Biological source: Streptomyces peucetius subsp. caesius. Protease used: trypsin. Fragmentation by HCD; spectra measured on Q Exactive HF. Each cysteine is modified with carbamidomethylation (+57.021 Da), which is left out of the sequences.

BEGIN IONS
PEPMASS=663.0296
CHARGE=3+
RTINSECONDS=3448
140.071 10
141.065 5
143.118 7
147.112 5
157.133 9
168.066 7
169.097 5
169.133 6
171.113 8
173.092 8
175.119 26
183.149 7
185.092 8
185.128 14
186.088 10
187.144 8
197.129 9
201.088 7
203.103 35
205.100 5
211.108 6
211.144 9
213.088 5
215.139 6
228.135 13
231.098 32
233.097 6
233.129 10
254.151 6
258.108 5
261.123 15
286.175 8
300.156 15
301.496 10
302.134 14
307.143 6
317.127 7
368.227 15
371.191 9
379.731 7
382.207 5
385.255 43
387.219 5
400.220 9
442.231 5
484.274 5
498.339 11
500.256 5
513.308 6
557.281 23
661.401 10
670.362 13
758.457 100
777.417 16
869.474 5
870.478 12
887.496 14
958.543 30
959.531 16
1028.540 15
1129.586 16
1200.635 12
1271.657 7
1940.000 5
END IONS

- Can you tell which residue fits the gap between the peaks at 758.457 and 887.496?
  Gap 129.039: glutamate (E), residue mass 129.043.

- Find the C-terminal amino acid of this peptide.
  Arginine, written R.

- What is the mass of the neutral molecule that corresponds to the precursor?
  1986.067 Da, i.e. (m/z − 1.00728) × 3.

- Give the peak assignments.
  175.119 [y1], 211.108 [b2-NH3], 228.135 [b2], 286.175 [TAI internal], 300.156 [VAE internal], 317.127 [MGQ internal], 368.227 [y3-NH3], 379.731 [y6++], 382.207 [b4-H2O], 385.255 [y3], 400.220 [b4], 498.339 [y4], 513.308 [b5], 661.401 [y5], 758.457 [y6], 870.478 [y7-NH3], 887.496 [y7], 958.543 [y8]

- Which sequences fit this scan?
  VQTAITMGQVAEPYIPLR, probability 99%
Likely interfering peptide: TEALDALAATGTSLLGTSHR (3+, m/z 662.35): 231.098 [b2], 302.134 [b3], 500.256 [y4], 557.281 [y5], 670.362 [y6], 1028.540 [y10], 1200.635 [y12]